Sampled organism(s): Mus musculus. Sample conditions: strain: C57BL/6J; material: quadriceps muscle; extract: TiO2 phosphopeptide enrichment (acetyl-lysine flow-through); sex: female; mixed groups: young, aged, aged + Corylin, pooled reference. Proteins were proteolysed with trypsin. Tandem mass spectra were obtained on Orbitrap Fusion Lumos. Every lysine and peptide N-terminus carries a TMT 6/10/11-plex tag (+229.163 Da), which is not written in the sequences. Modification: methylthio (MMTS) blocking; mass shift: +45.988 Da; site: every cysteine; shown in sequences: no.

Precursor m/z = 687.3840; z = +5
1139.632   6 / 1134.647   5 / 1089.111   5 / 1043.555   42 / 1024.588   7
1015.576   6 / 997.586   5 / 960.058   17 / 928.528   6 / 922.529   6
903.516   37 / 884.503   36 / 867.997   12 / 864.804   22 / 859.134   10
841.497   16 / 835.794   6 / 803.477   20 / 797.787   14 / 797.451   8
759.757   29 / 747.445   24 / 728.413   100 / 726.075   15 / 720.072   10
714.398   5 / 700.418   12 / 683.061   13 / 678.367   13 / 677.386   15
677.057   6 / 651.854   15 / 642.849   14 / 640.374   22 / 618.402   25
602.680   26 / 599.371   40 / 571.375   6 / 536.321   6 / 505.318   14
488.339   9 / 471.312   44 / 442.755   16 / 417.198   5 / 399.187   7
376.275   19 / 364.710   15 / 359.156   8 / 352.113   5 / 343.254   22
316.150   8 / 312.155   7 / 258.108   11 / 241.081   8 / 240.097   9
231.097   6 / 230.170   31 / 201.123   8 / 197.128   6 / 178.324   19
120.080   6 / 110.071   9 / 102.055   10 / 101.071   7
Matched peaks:
376.275 y1+ +K
505.318 y2+ +E
618.402 y3+ +L
747.445 y4+ +E
884.503 y5+ +H
442.755 y5++
997.586 y6+ +I
1134.647 y7+ +H
803.477 y10++ +GGK
867.997 y11++ +E
903.516 y12++ +A
602.680 y12+++
960.058 y13++ +I
640.374 y13+++
683.061 y14+++ +Q
726.075 y15+++ +E
759.757 y16+++ +T
797.451 y17+++ +L
835.794 y18+++ +D
864.804 y19+++ +S
343.254 b1+ +L
471.312 b2+ +Q
599.371 b3+ +Q
728.413 b4+ +E
841.497 b5+ +I
928.528 b6+ +S
1043.555 b7+ +D
1015.576 y14-NH3++
571.375 a3+
700.418 a4+
201.123 internal-IS
231.097 internal-TE
240.097 internal-QE-H2O
258.108 internal-QE
316.150 internal-ISD
359.156 internal-TEQ
417.198 internal-SDLT
101.071 Imm-Q
102.055 Imm-E
110.071 Imm-H
230.170 cleaved tag
797.787 y17+++ iso1
First choice: LQQEISDLTEQIAEGGKHIHELEK (high)
Modifications: only the fixed ones; Monoisotopic mass: 3431.8869 Da; Precursor mass error: -1.0 ppm; Matched intensity: 80%; Bond coverage: 21 of 23; Observed mass: 3431.884 Da; Specificity: one end was not made by the enzyme; Stretches of unproven order: G15-K17